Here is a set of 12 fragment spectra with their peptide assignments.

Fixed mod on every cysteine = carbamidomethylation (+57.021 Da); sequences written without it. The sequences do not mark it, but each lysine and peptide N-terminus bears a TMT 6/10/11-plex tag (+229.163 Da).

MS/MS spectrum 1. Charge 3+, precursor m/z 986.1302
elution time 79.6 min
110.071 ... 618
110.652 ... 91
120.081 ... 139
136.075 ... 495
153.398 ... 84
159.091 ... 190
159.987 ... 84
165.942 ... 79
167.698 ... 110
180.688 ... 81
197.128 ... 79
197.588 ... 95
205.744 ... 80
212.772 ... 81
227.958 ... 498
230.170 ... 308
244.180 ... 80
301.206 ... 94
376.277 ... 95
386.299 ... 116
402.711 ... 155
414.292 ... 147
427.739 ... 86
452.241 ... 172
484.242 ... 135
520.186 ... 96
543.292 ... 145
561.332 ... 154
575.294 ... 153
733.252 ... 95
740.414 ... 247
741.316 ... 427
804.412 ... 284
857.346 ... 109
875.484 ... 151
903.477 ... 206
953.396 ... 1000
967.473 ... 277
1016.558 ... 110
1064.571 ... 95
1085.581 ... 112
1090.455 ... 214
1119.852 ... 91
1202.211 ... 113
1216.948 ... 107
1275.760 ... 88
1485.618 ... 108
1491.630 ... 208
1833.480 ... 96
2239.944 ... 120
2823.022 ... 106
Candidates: {"AIM(ox)ENYISALNSQWHPDCFVCR": "90%"}
Monoisotopic mass: 2955.3669 Da
Intensity explained: 59%
Bonds covered: 9 of 21
Marked peaks: imm H = 110.071, imm F = 120.081, imm Y = 136.075, imm W = 159.091, cleaved tag = 230.170, b1 = 301.206, a2 = 386.299, b2 = 414.292, PDCF internal = 520.186, b3 = 561.332, b5-CH4SO = 740.414, y5 = 741.316, b5 = 804.412, b6-CH4SO = 903.477, y7 = 953.396, b6 = 967.473, b7-CH4SO = 1016.558, y8 = 1090.455, y11 = 1491.630

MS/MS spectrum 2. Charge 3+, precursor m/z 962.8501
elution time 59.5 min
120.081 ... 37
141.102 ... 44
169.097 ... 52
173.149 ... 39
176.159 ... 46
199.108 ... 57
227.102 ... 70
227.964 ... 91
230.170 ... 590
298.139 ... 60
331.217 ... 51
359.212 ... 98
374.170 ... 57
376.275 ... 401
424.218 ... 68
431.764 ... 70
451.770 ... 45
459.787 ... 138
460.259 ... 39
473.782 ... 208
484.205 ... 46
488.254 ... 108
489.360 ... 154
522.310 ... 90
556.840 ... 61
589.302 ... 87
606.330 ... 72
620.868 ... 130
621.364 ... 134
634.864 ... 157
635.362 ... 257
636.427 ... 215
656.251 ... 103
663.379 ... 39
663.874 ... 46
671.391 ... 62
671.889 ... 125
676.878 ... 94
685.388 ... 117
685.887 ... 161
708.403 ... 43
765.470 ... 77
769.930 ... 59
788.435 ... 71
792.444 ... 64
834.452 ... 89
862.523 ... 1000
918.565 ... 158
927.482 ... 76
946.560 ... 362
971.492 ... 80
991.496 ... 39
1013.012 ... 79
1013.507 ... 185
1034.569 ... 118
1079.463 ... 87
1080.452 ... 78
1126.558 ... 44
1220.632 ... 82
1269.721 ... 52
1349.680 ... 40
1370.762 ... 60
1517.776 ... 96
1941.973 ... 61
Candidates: {"EETKPPQTPAEGEGDPEFIK": "99%"}
Monoisotopic mass: 2885.5267 Da
Intensity explained: 70%
Bonds covered: 15 of 19
Marked peaks: imm F = 120.081, PA-CO internal = 141.102, PA internal = 169.097, TP internal = 199.108, PE internal = 227.102, cleaved tag = 230.170, PAE internal = 298.139, a1 = 331.217, b1 = 359.212, PEF internal = 374.170, y1 = 376.275, PPQT internal = 424.218, y5 2+ = 431.764, a2 = 460.259, b4 2+ = 473.782, PAEGE internal = 484.205, b2 = 488.254, y2 = 489.360, b5 2+ = 522.310, b3 = 589.302, b7 2+ = 634.864, y3 = 636.427, b8-NH3 2+ = 676.878, b8 2+ = 685.388, b8 2+ iso1 = 685.887, y4 = 765.470, y5 = 862.523, a4 = 918.565, b4 = 946.560, b15 2+ = 1013.012, b15 2+ iso1 = 1013.507, y7 = 1034.569, y9 = 1220.632, y10 = 1349.680, y12 = 1517.776

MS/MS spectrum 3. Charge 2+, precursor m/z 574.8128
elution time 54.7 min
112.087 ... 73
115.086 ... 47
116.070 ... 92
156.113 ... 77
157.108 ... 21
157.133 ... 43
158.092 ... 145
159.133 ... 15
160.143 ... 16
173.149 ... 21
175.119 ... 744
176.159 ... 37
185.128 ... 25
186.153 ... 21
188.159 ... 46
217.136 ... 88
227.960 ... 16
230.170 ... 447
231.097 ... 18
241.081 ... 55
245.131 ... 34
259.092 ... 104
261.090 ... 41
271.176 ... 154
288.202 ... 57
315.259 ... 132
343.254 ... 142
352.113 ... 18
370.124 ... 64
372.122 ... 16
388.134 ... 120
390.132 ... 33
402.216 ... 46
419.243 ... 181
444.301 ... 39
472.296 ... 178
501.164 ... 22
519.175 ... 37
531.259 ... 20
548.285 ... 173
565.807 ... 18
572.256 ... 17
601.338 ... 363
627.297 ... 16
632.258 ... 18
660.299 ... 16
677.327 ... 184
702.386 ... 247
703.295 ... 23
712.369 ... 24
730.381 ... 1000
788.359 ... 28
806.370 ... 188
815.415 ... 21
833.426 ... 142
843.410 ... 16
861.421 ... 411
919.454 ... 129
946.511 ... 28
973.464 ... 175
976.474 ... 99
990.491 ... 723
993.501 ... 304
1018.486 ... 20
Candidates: {"IEEEMIR": "99%"}
Monoisotopic mass: 1147.6110 Da
Intensity explained: 74%
Bonds covered: 6 of 6
Marked peaks: imm R-NH3 = 112.087, y1-H2O = 157.108, y1-NH3 = 158.092, y1 = 175.119, MI-CO internal = 217.136, cleaved tag = 230.170, EE-CO internal = 231.097, EE-H2O internal = 241.081, MI internal = 245.131, EE internal = 259.092, EM internal = 261.090, y2-NH3 = 271.176, y2 = 288.202, a1 = 315.259, b1 = 343.254, EEE-H2O internal = 370.124, EEM-H2O internal = 372.122, EEE internal = 388.134, EEM internal = 390.132, y3-NH3 = 402.216, y3 = 419.243, a2 = 444.301, b2 = 472.296, EEEM internal = 519.175, y4-NH3 = 531.259, y4 = 548.285, precursor-H2O 2+ = 565.807, b3 = 601.338, y5-NH3 = 660.299, y5 = 677.327, a4 = 702.386, b4-H2O = 712.369, b4 = 730.381, y6-H2O = 788.359, y6 = 806.370, a5 = 833.426, b5-H2O = 843.410, b5 = 861.421

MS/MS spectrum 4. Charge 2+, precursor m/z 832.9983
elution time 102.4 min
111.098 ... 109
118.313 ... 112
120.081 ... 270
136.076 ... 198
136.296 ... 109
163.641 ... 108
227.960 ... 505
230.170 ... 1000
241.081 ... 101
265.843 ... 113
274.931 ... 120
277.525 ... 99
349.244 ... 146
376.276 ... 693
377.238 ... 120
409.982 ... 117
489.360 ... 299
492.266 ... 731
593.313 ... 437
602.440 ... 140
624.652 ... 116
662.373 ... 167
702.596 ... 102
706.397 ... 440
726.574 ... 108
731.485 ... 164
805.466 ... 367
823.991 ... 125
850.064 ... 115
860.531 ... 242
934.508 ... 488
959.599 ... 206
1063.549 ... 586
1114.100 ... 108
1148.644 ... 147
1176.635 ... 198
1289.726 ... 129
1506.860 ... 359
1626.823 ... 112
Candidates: {"FDTLVEEIIK": "99%"}
Monoisotopic mass: 1663.9802 Da
Intensity explained: 71%
Bonds covered: 9 of 9
Marked peaks: imm F = 120.081, cleaved tag = 230.170, a1 = 349.244, y1 = 376.276, b1 = 377.238, y2 = 489.360, b2 = 492.266, b3 = 593.313, y3 = 602.440, b4 = 706.397, y4 = 731.485, b5 = 805.466, precursor-H2O 2+ = 823.991, y5 = 860.531, b6 = 934.508, y6 = 959.599, b7 = 1063.549, a8 = 1148.644, b8 = 1176.635, b9 = 1289.726

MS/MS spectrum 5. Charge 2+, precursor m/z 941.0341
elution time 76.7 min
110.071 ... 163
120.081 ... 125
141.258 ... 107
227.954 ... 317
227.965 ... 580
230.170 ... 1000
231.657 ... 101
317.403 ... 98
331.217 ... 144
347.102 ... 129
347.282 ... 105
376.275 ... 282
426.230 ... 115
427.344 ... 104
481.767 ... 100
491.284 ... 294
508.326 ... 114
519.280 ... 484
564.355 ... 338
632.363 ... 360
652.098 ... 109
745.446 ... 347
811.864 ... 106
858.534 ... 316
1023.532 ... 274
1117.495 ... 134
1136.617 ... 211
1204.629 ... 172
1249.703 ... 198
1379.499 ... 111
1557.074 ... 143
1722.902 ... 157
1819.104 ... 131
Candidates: {"TGMILLCGEITSK": "99%"}
Monoisotopic mass: 1880.0517 Da
Intensity explained: 61%
Bonds covered: 8 of 12
Marked peaks: cleaved tag = 230.170, b1 = 331.217, CGE internal = 347.102, y1 = 376.275, a3 = 491.284, b3 = 519.280, y3 = 564.355, b4 = 632.363, b5 = 745.446, b6 = 858.534, y7 = 1023.532, y8 = 1136.617, b9 = 1204.629, y9 = 1249.703

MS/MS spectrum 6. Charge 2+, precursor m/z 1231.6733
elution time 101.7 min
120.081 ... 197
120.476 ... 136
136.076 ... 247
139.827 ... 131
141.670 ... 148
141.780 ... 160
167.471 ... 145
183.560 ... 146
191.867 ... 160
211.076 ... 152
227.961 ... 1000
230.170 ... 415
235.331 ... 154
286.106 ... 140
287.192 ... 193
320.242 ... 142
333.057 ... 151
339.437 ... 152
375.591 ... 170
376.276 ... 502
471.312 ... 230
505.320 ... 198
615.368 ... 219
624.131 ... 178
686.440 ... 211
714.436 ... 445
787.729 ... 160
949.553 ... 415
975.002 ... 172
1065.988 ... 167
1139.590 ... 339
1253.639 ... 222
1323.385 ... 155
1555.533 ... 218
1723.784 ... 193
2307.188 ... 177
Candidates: {"GLASGVFYDNIFPSFLEK": "99%"}
Monoisotopic mass: 2461.3299 Da
Intensity explained: 46%
Bonds covered: 9 of 17
Marked peaks: imm F = 120.081, imm Y = 136.076, cleaved tag = 230.170, b1 = 287.192, y1 = 376.276, b3 = 471.312, y2 = 505.320, b5 = 615.368, a6 = 686.440, b6 = 714.436, y6 = 949.553, b9 = 1139.590, b10 = 1253.639

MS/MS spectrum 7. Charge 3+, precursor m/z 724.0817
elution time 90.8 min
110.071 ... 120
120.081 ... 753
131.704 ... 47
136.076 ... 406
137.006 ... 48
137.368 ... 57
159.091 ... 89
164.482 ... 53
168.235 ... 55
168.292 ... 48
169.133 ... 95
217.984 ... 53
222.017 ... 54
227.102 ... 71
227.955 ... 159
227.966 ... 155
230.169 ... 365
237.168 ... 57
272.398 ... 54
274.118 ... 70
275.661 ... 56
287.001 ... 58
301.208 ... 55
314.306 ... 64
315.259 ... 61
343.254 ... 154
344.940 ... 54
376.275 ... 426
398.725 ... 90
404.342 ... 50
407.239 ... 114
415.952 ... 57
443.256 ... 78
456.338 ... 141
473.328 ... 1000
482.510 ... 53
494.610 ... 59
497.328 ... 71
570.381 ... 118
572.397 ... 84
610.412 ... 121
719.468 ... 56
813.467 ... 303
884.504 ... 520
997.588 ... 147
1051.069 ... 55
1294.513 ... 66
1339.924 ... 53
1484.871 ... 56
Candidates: {"ILNQDAIFSGYFVPK": "99%"}
Monoisotopic mass: 2169.2240 Da
Intensity explained: 65%
Bonds covered: 10 of 14
Marked peaks: imm F = 120.081, imm Y = 136.076, cleaved tag = 230.169, y2 2+ = 237.168, a1 = 315.259, b1 = 343.254, y1 = 376.275, b2 = 456.338, y2 = 473.328, b3 = 570.381, y3 = 572.397, y4 = 719.468, b5 = 813.467, b6 = 884.504, b7 = 997.588

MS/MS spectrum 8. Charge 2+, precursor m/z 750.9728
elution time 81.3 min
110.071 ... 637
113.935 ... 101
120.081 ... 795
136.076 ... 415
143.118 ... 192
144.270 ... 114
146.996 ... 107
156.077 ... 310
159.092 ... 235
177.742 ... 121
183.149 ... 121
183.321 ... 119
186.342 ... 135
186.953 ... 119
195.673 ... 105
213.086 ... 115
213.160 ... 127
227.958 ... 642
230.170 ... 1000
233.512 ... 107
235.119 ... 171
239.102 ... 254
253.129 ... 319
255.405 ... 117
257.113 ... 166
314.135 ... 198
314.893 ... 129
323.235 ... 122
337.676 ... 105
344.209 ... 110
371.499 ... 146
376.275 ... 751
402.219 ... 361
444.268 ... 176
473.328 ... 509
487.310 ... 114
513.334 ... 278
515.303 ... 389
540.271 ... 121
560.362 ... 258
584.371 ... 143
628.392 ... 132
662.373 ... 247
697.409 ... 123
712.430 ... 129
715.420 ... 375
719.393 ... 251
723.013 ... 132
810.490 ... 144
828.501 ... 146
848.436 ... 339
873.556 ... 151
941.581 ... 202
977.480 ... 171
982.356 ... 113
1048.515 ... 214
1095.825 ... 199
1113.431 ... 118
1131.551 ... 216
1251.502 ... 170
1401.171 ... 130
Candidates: {"GDIISLISPK": "99%"}
Monoisotopic mass: 1499.9329 Da
Intensity explained: 33%
Bonds covered: 8 of 9
Marked peaks: cleaved tag = 230.170, y1 = 376.275, b2 = 402.219, y2 = 473.328, a3 = 487.310, b3 = 515.303, y3 = 560.362, b4 = 628.392, b5-H2O = 697.409, b5 = 715.420, b6-H2O = 810.490, b6 = 828.501, y6 = 873.556, b7 = 941.581

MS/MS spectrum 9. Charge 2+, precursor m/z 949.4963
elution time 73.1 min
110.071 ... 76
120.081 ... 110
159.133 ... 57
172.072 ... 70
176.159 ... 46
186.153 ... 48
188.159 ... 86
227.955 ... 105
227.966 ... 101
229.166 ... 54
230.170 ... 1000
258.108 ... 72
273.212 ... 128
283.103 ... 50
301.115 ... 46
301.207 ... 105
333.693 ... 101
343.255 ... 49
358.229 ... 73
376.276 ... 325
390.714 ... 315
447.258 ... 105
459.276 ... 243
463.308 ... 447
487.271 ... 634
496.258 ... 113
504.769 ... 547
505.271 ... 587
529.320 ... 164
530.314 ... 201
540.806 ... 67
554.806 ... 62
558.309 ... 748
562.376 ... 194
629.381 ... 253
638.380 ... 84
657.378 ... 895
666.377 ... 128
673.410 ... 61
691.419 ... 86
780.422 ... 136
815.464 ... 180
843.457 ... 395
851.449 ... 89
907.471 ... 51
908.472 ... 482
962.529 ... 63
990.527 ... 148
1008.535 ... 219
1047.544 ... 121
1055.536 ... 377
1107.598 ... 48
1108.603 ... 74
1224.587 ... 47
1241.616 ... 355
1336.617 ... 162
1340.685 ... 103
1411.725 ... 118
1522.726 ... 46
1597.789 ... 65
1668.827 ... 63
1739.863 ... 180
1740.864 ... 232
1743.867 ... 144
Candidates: {"AGEAVWFGCEVSK": "99%"}
Monoisotopic mass: 1896.9810 Da
Intensity explained: 66%
Bonds covered: 12 of 12
Marked peaks: imm F = 120.081, cleaved tag = 230.170, GEA internal = 258.108, a1 = 273.212, b1 = 301.207, b2 = 358.229, y1 = 376.276, a3 = 459.276, y2 = 463.308, b3 = 487.271, a4 = 530.314, b4 = 558.309, y3 = 562.376, a5 = 629.381, b5 = 657.378, y4-H2O = 673.410, y4 = 691.419, a6 = 815.464, b6 = 843.457, y5 = 851.449, y6 = 908.472, a7 = 962.529, b7 = 990.527, b8 = 1047.544, y7 = 1055.536, y8-NH3 = 1224.587, y8 = 1241.616, b10 = 1336.617, y9 = 1340.685, y10 = 1411.725, b12 = 1522.726, y12 = 1597.789

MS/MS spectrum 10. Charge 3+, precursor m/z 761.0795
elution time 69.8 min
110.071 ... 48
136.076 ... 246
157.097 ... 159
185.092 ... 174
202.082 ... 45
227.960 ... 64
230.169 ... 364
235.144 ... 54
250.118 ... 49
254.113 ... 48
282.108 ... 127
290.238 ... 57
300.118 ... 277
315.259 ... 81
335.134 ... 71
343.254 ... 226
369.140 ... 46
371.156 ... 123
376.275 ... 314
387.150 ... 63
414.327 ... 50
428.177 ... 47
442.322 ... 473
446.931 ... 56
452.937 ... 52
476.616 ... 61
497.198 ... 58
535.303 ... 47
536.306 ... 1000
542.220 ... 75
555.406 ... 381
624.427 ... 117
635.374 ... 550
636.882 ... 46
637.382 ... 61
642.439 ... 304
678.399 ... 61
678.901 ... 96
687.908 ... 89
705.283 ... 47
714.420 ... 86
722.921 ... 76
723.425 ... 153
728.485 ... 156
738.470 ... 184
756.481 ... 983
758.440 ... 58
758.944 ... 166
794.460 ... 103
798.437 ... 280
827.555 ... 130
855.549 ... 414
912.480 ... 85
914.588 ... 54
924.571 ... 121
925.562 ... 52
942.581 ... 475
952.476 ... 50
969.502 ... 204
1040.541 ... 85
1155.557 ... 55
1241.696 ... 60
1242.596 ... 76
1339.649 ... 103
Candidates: {"LVISNVSPSDAGNYVCK": "99%"}
Monoisotopic mass: 2280.2190 Da
Intensity explained: 84%
Bonds covered: 16 of 16
Marked peaks: imm Y = 136.076, SP-CO internal = 157.097, SP internal = 185.092, SN internal = 202.082, cleaved tag = 230.169, PSD-H2O internal = 282.108, PSD internal = 300.118, a1 = 315.259, GNY internal = 335.134, b1 = 343.254, PSDA internal = 371.156, y1 = 376.275, SPSD internal = 387.150, a2 = 414.327, PSDAG internal = 428.177, b2 = 442.322, y2 = 536.306, PSDAGN internal = 542.220, b3 = 555.406, b4-H2O = 624.427, y3 = 635.374, b4 = 642.439, a5 = 728.485, b5-H2O = 738.470, b5 = 756.481, y4 = 798.437, a6 = 827.555, b6 = 855.549, y5 = 912.480, a7 = 914.588, b7-H2O = 924.571, b7-NH3 = 925.562, b7 = 942.581, y6-NH3 = 952.476, y6 = 969.502, y7 = 1040.541, y8 = 1155.557, b10 = 1241.696, y9 = 1242.596, y10 = 1339.649

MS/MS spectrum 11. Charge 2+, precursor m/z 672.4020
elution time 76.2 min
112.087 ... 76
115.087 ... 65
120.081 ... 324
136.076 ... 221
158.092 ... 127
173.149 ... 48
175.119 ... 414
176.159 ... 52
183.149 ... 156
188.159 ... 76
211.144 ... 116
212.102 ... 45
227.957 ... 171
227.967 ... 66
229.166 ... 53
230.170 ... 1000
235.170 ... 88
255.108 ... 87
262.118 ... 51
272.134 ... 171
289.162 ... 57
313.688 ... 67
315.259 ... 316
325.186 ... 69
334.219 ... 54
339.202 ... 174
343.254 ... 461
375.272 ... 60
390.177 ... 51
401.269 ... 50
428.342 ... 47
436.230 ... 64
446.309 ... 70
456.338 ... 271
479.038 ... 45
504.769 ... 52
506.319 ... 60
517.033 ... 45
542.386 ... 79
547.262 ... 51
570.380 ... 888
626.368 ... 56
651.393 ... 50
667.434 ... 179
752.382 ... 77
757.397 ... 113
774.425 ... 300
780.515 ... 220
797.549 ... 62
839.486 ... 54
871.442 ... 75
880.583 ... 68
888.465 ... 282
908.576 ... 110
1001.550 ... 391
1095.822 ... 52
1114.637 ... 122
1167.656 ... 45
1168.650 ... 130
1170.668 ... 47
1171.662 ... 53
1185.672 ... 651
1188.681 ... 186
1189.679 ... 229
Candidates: {"LLNPLQFNR": "99%"}
Monoisotopic mass: 1342.7924 Da
Intensity explained: 68%
Bonds covered: 8 of 8
Marked peaks: imm R-NH3 = 112.087, imm F = 120.081, y1-NH3 = 158.092, y1 = 175.119, PL-CO internal = 183.149, PL internal = 211.144, NP internal = 212.102, cleaved tag = 230.170, FN internal = 262.118, y2-NH3 = 272.134, y2 = 289.162, a1 = 315.259, LNP internal = 325.186, PLQ internal = 339.202, b1 = 343.254, QFN internal = 390.177, a2 = 428.342, y3 = 436.230, b2 = 456.338, a3 = 542.386, y4-NH3 = 547.262, b3 = 570.380, b4 = 667.434, y6-NH3 = 757.397, y6 = 774.425, b5 = 780.515, y7-NH3 = 871.442, a6 = 880.583, y7 = 888.465, b6 = 908.576, y8 = 1001.550

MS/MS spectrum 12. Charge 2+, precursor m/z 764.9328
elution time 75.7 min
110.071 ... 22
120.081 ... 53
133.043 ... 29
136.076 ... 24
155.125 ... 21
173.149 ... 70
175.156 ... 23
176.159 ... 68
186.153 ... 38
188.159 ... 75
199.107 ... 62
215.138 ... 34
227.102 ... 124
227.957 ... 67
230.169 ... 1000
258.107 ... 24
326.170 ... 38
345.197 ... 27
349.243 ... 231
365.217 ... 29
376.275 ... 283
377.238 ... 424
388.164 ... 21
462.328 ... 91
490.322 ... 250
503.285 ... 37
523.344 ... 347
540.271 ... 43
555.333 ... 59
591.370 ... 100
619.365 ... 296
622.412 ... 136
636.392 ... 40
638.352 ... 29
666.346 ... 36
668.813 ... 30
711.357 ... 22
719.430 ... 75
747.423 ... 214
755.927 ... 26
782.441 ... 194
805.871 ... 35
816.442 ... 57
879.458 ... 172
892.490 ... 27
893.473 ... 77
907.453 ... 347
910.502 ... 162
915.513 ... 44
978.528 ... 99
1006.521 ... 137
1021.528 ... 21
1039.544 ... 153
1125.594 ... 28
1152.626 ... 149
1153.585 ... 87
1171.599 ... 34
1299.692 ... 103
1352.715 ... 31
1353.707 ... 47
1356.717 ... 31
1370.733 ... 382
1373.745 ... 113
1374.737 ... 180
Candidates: {"FLEQCVFK": "99%"}
Monoisotopic mass: 1527.8525 Da
Intensity explained: 71%
Bonds covered: 7 of 7
Marked peaks: imm F = 120.081, imm C(cam) = 133.043, cleaved tag = 230.169, EQ internal = 258.107, a1 = 349.243, y1 = 376.275, b1 = 377.238, QCV internal = 388.164, a2 = 462.328, b2 = 490.322, y2 = 523.344, a3 = 591.370, b3 = 619.365, y3 = 622.412, a4 = 719.430, b4 = 747.423, precursor-H2O 2+ = 755.927, y4 = 782.441, a5 = 879.458, y5-NH3 = 893.473, b5 = 907.453, y5 = 910.502, a6 = 978.528, b6 = 1006.521, y6-H2O = 1021.528, y6 = 1039.544, a7 = 1125.594, y7 = 1152.626, b7 = 1153.585

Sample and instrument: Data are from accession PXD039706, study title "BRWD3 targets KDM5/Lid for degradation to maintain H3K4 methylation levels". Organism of origin: Drosophila melanogaster. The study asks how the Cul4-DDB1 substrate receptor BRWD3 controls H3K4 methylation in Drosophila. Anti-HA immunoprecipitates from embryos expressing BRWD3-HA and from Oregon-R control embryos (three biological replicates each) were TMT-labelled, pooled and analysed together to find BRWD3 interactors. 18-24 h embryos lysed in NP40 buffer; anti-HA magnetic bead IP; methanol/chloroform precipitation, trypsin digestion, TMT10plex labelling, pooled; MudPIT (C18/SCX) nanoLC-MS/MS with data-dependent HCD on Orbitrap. Conditions of this sample: material: embryos; time: 18-24 h after egg laying; extract: anti-HA immunoprecipitation; mixed conditions: BRWD3-HA IP and Oregon-R control IP, 3 replicates each. The digesting enzyme was trypsin. How were the spectra acquired? On Orbitrap Fusion, using HCD.